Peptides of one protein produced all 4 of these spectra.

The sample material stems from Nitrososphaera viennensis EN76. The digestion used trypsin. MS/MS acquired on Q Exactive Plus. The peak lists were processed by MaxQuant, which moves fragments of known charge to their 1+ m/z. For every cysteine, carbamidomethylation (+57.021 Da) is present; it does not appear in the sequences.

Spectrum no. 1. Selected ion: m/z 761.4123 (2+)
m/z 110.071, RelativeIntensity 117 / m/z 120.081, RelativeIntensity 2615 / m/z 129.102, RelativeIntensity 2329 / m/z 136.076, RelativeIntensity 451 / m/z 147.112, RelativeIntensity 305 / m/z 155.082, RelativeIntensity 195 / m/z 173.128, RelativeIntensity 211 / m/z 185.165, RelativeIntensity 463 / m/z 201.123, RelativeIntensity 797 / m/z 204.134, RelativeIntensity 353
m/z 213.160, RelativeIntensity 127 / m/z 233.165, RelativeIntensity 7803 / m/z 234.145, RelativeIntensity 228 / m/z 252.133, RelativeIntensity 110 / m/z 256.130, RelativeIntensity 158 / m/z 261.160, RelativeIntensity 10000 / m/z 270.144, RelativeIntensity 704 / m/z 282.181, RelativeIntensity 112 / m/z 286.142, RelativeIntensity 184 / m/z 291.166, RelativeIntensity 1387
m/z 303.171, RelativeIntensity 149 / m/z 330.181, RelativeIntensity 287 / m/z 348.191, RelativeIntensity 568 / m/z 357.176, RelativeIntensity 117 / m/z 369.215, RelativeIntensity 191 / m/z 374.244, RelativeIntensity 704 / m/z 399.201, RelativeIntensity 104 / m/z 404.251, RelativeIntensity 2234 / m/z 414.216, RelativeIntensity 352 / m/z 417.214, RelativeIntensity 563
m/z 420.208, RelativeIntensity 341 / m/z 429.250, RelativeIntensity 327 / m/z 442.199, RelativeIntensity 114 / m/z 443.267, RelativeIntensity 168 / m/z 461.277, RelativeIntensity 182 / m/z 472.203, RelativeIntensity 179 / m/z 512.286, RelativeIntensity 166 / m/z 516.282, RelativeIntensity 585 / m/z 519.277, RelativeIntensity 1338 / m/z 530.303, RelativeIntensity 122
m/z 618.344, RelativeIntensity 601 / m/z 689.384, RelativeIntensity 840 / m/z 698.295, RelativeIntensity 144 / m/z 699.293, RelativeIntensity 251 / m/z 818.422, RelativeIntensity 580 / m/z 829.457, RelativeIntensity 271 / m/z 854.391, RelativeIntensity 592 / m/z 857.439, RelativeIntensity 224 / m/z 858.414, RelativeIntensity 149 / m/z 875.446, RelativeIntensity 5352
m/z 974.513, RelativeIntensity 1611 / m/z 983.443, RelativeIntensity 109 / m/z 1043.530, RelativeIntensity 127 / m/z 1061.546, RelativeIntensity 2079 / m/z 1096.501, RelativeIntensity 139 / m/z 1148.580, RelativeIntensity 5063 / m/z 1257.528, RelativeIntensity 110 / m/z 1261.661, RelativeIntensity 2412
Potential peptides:
1. IFISSVGEAVDIGSK | 99%
Annotated peaks: 120.081 -> imm. F, 129.102 -> y1-18, 147.112 -> y1, 173.128 -> internal IS-28, 201.123 -> internal IS, 233.165 -> a2, 234.145 -> y2, 261.160 -> b2, 286.142 -> internal VGE, 291.166 -> y3, 330.181 -> internal FIS-18, 348.191 -> internal FIS, 357.176 -> internal VGEA, 374.244 -> b3, 404.251 -> y4, 443.267 -> b4-18, 461.277 -> b4, 519.277 -> y5, 530.303 -> b5-18, 618.344 -> y6, 689.384 -> y7, 818.422 -> y8, 857.439 -> y9-18, 858.414 -> y9-17, 875.446 -> y9, 974.513 -> y10, 1043.530 -> y11-18, 1061.546 -> y11, 1148.580 -> y12, 1261.661 -> y13

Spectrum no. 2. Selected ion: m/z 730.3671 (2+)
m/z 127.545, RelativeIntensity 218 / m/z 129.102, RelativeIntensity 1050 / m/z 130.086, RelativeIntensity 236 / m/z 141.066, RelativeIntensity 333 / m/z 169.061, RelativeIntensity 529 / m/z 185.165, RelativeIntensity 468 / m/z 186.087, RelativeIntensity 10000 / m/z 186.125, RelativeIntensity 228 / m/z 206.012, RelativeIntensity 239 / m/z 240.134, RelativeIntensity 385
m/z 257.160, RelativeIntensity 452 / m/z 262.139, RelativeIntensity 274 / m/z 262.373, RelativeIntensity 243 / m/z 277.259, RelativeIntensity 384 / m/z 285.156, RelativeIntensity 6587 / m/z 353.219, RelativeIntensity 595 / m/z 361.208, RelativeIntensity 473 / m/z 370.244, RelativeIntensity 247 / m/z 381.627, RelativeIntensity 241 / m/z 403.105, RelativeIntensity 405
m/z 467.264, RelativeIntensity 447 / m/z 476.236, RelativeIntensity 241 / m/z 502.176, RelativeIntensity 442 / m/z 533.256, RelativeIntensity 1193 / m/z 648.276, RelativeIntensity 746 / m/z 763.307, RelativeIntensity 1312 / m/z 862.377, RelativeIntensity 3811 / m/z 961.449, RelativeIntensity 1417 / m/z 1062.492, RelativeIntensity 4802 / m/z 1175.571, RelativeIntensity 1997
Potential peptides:
1. ANVITVVDDGDVDK | 99%
Annotated peaks: 129.102 -> y1-18, 130.086 -> y1-17, 169.061 -> b2-17, 186.087 -> b2, 257.160 -> a3, 262.139 -> y2, 285.156 -> b3, 361.208 -> y3, 476.236 -> y4, 533.256 -> y5, 648.276 -> y6, 763.307 -> y7, 862.377 -> y8, 961.449 -> y9, 1062.492 -> y10, 1175.571 -> y11

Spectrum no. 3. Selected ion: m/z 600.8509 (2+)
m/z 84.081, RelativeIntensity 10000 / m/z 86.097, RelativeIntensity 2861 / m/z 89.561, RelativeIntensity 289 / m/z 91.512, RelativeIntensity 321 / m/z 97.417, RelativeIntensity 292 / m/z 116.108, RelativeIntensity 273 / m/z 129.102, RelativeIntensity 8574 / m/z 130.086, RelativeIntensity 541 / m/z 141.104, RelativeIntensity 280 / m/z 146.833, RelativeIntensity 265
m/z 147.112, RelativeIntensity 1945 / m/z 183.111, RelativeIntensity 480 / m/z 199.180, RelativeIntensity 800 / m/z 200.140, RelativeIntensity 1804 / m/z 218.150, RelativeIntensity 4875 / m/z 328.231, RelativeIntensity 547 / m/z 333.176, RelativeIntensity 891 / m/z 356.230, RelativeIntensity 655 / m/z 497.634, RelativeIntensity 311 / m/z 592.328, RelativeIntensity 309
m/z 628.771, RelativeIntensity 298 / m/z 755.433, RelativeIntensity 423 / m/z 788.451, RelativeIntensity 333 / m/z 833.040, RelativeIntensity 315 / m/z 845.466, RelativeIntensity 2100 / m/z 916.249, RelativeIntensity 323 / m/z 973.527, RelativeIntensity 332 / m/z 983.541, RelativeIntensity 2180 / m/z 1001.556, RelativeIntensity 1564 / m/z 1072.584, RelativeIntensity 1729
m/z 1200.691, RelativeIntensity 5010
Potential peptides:
1. KAGVGGATILDAK | 99%
Annotated peaks: 84.081 -> imm. K-17, 86.097 -> imm. L/I, 129.102 -> y1-18, 130.086 -> y1-17, 147.112 -> y1, 183.111 -> b2-17, 200.140 -> b2, 218.150 -> y2, 328.231 -> a4, 333.176 -> y3, 356.230 -> b4, 592.328 -> prec-17(2+), 755.433 -> b9, 788.451 -> y8, 845.466 -> y9, 983.541 -> b11, 1001.556 -> y11, 1072.584 -> y12, 1200.691 -> prec

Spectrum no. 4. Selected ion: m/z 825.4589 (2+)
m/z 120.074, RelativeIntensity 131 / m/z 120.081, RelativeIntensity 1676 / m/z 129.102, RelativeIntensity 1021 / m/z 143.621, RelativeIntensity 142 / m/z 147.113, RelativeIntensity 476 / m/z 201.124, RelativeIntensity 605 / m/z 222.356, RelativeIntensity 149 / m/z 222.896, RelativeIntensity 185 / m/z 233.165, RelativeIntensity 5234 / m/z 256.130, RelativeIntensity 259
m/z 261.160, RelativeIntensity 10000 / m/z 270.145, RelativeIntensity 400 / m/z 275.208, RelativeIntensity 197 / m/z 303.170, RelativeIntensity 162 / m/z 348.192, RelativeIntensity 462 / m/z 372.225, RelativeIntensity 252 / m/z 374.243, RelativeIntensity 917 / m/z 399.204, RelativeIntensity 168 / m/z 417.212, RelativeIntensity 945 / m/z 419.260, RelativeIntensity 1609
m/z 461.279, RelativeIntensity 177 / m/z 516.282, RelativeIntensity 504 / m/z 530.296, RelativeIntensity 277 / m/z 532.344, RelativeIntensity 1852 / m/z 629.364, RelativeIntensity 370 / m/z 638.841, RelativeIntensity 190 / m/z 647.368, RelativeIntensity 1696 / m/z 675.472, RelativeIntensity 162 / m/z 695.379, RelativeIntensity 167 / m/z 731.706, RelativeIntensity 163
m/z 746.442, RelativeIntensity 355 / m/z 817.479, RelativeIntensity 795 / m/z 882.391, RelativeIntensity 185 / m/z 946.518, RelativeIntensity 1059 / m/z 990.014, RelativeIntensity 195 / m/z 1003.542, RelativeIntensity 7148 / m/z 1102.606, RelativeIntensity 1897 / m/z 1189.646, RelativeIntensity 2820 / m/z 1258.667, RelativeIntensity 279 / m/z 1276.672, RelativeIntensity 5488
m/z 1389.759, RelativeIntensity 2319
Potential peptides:
1. IFISSVGEAVDIGSKK | 99%
Annotated peaks: 120.081 -> imm. F, 129.102 -> y1-18, 147.113 -> y1, 201.124 -> internal IS, 233.165 -> a2, 261.160 -> b2, 275.208 -> y2, 348.192 -> internal FIS, 374.243 -> b3, 419.260 -> y4, 461.279 -> b4, 530.296 -> b5-18, 532.344 -> y5, 629.364 -> b6-18, 638.841 -> y13(2+), 647.368 -> b6, 695.379 -> y14(2+), 746.442 -> y7, 817.479 -> y8, 946.518 -> y9, 1003.542 -> b10, 1102.606 -> y11, 1189.646 -> y12, 1258.667 -> y13-18, 1276.672 -> y13, 1389.759 -> y14

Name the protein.
Nitrogen regulatory protein P-II (NVIE_013340, A0A060HPU0).

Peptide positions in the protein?
KAGVGGATILDAK (22-34), ANVITVVDDGDVDK (61-74), IFISSVGEAVDIGSK (93-107), IFISSVGEAVDIGSKK (93-108).

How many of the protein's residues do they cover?
The covered part amounts to 43 of 115 residues (37%).